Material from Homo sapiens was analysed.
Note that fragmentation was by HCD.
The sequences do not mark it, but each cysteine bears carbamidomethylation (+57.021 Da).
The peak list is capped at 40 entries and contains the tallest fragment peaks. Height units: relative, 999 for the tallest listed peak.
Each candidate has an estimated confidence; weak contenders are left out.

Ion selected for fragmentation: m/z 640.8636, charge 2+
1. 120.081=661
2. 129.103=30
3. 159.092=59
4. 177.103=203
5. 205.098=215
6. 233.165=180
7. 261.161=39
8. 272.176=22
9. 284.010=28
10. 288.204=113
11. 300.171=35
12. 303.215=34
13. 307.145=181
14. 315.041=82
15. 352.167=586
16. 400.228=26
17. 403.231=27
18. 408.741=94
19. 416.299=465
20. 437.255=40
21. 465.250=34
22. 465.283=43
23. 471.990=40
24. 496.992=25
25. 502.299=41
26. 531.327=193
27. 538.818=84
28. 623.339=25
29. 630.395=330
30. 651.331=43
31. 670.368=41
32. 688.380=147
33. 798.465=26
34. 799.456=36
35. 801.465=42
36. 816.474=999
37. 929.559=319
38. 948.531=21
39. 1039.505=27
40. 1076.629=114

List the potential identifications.
GFFIWVDLRK
ID confidence: confident

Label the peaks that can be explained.
y2: 303.215
y3: 416.299
y4: 531.327
y5: 630.395
y6: 816.474
y6²⁺: 408.741
y7: 929.559
y7²⁺: 465.283
y8: 1076.629
y8²⁺: 538.818
b2: 205.098
b3: 352.167
b4: 465.250
b5: 651.331
y1-H2O: 129.103
y6-H2O: 798.465
y6-NH3: 799.456
y6-NH3²⁺: 400.228
a2: 177.103
a4: 437.255
a5: 623.339
FI-CO internal: 233.165
FI internal: 261.161
IW-CO internal: 272.176
IW internal: 300.171
imm F: 120.081
imm W: 159.092

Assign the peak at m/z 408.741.
Ion y6²⁺ is the peak at m/z 408.741: the last 6 residues (WVDLRK), charge 2+.

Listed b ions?
b2, b3, b4 and b5.

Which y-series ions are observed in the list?
y2, y3, y4, y5, y6, y7 and y8.

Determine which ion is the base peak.
m/z 816.474 is labelled y6, which refers to the last 6 residues (WVDLRK), charge 1+.